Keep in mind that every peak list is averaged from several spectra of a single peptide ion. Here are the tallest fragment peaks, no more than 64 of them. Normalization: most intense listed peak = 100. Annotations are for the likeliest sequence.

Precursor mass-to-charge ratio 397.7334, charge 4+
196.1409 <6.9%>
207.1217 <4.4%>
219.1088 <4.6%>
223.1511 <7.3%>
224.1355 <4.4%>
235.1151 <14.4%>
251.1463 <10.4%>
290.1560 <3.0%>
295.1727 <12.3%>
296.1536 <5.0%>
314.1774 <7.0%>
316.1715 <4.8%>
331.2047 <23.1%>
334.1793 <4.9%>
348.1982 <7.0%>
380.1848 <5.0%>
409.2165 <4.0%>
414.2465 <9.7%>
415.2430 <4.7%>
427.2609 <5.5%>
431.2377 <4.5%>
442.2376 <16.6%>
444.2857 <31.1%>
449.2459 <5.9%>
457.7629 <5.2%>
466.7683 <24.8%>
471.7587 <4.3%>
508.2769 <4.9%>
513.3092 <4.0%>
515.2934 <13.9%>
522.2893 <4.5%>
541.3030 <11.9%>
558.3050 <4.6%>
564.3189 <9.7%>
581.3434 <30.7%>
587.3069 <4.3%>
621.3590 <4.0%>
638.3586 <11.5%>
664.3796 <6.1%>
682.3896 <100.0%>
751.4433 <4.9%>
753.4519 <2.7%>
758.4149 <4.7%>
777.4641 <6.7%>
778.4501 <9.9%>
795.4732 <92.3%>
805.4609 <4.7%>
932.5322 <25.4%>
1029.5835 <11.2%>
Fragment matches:
207.12,int. PH-CO
219.11,int. AF
223.15,int. HL-CO
224.14,b2-H2O
235.12,int. PH
251.15,int. HL
295.17,b3-H2O
296.15,b3-NH3
314.18,y3-NH3
331.20,y3
334.18,int. VPH
348.20,int. PHL
409.22,int. THLG
427.26,y4-NH3
442.24,b4-H2O
444.29,y4
449.25,int. PHLT
457.76,y8-H2O++
466.77,y8++
515.29,y9++
541.30,b5-H2O
564.32,y5-NH3
581.34,y5
638.36,y11++
664.38,y6-H2O
682.39,y6
777.46,y7-H2O
778.45,y7-NH3
795.47,y7
932.53,y8
1029.58,y9
Likeliest peptide: QLAFVPHLTHLGVR
How sure: secure
Competing matches: nothing close
Mods: none
Formula: C74H118N22O17
Share of listed intensity explained: 86%
Bonds covered: 8 of 13

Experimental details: Organism(s): Zea mays. MS2 fragmentation method: CID.